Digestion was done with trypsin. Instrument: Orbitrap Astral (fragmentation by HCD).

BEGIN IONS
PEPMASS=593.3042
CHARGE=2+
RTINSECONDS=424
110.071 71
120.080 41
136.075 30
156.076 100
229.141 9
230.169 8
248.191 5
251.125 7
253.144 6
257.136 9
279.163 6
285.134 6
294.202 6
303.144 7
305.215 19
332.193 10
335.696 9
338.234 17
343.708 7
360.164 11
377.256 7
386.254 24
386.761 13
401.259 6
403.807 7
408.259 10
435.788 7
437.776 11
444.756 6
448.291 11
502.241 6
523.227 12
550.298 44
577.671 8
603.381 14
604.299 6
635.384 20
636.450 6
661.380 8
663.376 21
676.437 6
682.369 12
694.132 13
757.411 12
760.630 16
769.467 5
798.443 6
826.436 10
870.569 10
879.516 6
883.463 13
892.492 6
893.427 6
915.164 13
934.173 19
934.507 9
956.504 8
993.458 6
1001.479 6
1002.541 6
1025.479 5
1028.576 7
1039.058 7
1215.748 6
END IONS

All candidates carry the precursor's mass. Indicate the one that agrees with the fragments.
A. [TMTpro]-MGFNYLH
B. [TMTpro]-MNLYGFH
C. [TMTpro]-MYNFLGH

[TMTpro]-MNLYGFH, candidate B. Matched b and y ion counts: 1 for A, 8 for B and 1 for C.

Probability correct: 0.95
What each peak is: 156.076 y1 | 303.144 y2 | 360.164 y3 | 523.227 y4 | 550.298 b2 | 663.376 b3 | 826.436 b4 | 883.463 b5 | 285.134 y2-H2O | 408.259 a1 | 635.384 a3 | 798.443 a4 | 110.071 immonium H | 120.080 immonium F | 136.075 immonium Y | 305.215 tag ion